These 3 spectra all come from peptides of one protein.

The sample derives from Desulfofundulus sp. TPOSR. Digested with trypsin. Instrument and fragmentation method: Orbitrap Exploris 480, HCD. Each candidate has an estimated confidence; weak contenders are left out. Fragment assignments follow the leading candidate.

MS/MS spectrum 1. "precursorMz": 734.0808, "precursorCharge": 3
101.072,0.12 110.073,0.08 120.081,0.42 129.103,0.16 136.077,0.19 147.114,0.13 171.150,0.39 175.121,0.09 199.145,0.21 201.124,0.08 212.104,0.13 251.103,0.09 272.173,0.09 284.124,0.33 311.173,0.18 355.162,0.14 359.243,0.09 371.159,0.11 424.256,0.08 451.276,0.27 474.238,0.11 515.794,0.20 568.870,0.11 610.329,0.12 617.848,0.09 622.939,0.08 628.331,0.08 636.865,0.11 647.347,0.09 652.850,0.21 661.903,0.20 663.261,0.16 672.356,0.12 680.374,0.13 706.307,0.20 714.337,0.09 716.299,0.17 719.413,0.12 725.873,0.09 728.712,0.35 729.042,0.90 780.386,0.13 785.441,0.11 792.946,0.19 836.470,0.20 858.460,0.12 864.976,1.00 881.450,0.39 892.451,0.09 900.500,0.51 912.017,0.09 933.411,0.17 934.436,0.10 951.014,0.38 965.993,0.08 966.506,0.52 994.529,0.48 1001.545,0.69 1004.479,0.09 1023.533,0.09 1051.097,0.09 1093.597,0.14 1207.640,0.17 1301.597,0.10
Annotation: y1 175.121, y2 272.173, y11^2+ 568.870, y13^2+ 661.903, y14^2+ 719.413, y15^2+ 792.946, y16^2+ 836.470, y17^2+ 864.976, y18^2+ 900.500, y19^2+ 951.014, y20^2+ 1001.545, y21^2+ 1051.097, b2 199.145, a2 171.150, imm. F 120.081
Shortlist:
* VVTTAGSFDADLVVVAAGVRPR, 0.99

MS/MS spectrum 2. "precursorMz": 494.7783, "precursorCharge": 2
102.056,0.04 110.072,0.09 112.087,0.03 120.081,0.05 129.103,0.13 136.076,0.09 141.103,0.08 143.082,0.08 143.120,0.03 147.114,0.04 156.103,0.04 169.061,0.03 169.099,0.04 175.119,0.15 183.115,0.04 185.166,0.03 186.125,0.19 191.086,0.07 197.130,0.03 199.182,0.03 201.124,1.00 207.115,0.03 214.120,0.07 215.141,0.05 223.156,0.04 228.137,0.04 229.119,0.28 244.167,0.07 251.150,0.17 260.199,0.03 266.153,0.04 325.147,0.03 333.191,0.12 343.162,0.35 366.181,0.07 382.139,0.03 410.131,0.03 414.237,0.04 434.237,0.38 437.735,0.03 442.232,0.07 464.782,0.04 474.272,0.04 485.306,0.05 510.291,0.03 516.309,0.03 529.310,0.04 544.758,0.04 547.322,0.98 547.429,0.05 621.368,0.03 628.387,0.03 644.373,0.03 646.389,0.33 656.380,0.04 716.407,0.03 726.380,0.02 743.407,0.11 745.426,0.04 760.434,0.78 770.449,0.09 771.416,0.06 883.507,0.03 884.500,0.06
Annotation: y1 175.119, y3 333.191, y4 434.237, y5 547.322, y6 646.389, y7 760.434, b2 229.119, b3 343.162, b4 442.232, y5-18 529.310, y6-18 628.387, y7-17 743.407, b3-18 325.147, a2 201.124, a4 414.237, internal-NV-28 186.125, internal-LT-18 197.130, internal-NV 214.120, internal-LT 215.141, internal-IN 228.137, imm. R-17 112.087
Shortlist:
* DINVLTGTR, 0.99

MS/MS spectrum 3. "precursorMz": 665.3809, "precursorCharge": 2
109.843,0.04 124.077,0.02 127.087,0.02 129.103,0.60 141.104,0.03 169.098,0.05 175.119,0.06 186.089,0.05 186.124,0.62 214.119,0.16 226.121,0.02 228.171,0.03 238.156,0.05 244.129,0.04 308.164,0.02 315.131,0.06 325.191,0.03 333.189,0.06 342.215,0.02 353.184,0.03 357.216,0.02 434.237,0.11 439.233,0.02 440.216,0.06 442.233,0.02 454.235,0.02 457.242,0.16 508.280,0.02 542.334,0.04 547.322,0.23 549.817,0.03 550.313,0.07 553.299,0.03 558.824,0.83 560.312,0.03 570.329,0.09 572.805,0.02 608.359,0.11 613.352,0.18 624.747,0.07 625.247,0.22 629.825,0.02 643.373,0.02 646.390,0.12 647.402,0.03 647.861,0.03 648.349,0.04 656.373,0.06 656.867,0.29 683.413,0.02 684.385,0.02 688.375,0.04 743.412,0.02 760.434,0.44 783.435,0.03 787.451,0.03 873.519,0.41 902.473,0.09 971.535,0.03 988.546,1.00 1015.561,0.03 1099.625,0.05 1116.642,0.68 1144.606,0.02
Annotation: y1 175.119, y3 333.189, y4 434.237, y5 547.322, y6 646.390, y7 760.434, y8 873.519, y9 988.546, y10 1116.642, y10^2+ 558.824, y11^2+ 608.359, b2 214.119, b3 342.215, b4 457.242, b5 570.329, b7 783.435, y7-17 743.412, y10-18^2+ 549.817, y10-17^2+ 550.313, b3-17 325.191, b4-18 439.233, b4-17 440.216, b5-17 553.299, a2 186.124, a5 542.334, precursor-18^2+ 656.373, precursor-17^2+ 656.867, internal-VK 228.171, internal-KD 244.129, internal-KDI 357.216, internal-DINV 442.233
Shortlist:
* NVKDINVLTGTR, 0.99

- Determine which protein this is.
  NADPH-dependent 2,4-dienoyl-CoA reductase, sulfur reductase (SAMN02745219_03268, A0A1M6LXL7, Desulfofundulus thermosubterraneus).

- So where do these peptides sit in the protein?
  NVKDINVLTGTR (79-90), DINVLTGTR (82-90), VVTTAGSFDADLVVVAAGVRPR (238-259).

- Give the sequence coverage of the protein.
  34 of the 569 residues, or 6%.